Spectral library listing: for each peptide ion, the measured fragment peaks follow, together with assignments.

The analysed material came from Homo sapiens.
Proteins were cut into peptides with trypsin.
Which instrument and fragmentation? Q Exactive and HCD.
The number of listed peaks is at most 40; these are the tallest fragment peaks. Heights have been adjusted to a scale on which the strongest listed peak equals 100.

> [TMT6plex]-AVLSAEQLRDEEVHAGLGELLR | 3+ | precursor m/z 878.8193
175.119=100 (y1)
230.170=86 (whole tag)
273.212=39 (a1)
301.207=78 (b1)
372.281=19 (a2)
400.276=65 (b2)
401.287=45 (y3)
513.361=34 (b3)
587.351=17 (y5)
600.393=30 (b4)
602.990=16
608.368=16
645.676=23
656.875=27 (b10++)
671.430=30 (b5)
721.396=20 (b11++)
745.391=24
757.458=42 (y7)
785.918=56 (b12++)
800.472=45 (b6)
828.494=51 (y8)
835.452=41 (b13++)
873.148=35 (precursor-NH3+++)
903.981=25 (b14++)
917.996=22 (y16++)
928.531=30 (b7)
965.554=43 (y9)
1062.050=24
1064.622=36 (y10)
1117.587=21 (b19++)
1118.089=48 (y20++)
1167.624=29 (y21++)
1193.665=25 (y11)
1203.142=17
1203.645=30
1230.657=17
1238.666=21
1239.164=67
1322.707=33 (y12)
1437.735=20 (y13)
ID confidence: 99%

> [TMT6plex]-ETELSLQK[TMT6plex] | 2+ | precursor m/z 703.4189
175.156=3
176.160=5
186.153=4
188.160=8
203.103=5 (internal-TE-CO)
230.170=100 (whole tag)
231.098=8 (internal-TE)
248.181=18
331.218=22 (a1)
359.212=41 (b1)
376.275=44 (y1)
432.266=4 (a2)
460.262=13 (b2)
504.334=28 (y2)
561.308=13 (a3)
581.362=4
582.366=9
589.303=56 (b3)
606.339=4
617.419=20 (y3)
674.392=10
694.412=8 (precursor-H2O++)
694.914=13 (precursor-H2O++ isotope)
771.406=15 (b5-H2O)
789.418=32 (b5)
817.536=15 (y5)
874.506=4 (a6)
884.493=5 (b6-H2O)
902.505=14 (b6)
922.010=4
947.577=4
1030.567=13 (b7)
1047.620=16 (y7)
1176.665=9
1231.691=3
1233.703=3
1247.708=17
1248.704=47
1251.712=39
1252.575=4
ID confidence: 99%

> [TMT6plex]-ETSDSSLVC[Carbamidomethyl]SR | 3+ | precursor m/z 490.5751
133.043=10 (immonium C(cam))
136.076=16
157.061=8
158.092=13 (y1-NH3)
173.128=11
175.119=38 (y1)
230.170=94 (whole tag)
248.180=69
262.151=17 (y2)
315.259=15
331.218=10 (a1)
343.254=20
345.197=8
359.212=20 (b1)
360.715=21
365.239=8
376.275=24
388.239=22
405.155=21 (y3-NH3)
422.181=81 (y3)
430.242=10
443.731=9
450.713=9
451.214=48
460.259=24 (b2)
487.270=9
521.250=100 (y4)
529.280=19 (b3-H2O)
547.293=19 (b3)
565.310=13
624.346=9
634.333=28 (y5)
662.319=73 (b4)
721.364=20 (y6)
731.340=22 (b5-H2O)
749.350=26 (b5)
790.378=10
808.389=21 (a6)
818.371=47 (b6-H2O)
836.384=26 (b6)
ID confidence: 99%

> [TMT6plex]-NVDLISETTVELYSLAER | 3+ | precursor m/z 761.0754
120.081=17
173.128=17 (internal-IS-CO)
175.119=22 (y1)
201.123=12 (internal-IS)
217.082=12 (internal-SE)
230.170=37 (whole tag)
300.119=11
344.213=12 (b1)
376.276=42
392.742=14
400.275=11
409.255=15
427.253=14
443.281=13 (b2)
489.361=33
499.345=22
557.349=26
558.309=79 (b3)
575.316=27 (y5)
583.816=15
592.820=11
602.443=20
612.428=14
669.449=12
671.393=100 (b4)
704.418=56
715.528=13
738.378=40 (y6)
784.477=54 (b5)
802.559=17
817.501=40
851.468=24 (y7)
853.497=21 (b6-H2O)
871.510=20 (b6)
916.568=15
969.552=30
980.504=50 (y8)
1012.696=17
1079.573=19 (y9)
1180.621=14 (y10)
ID confidence: 99%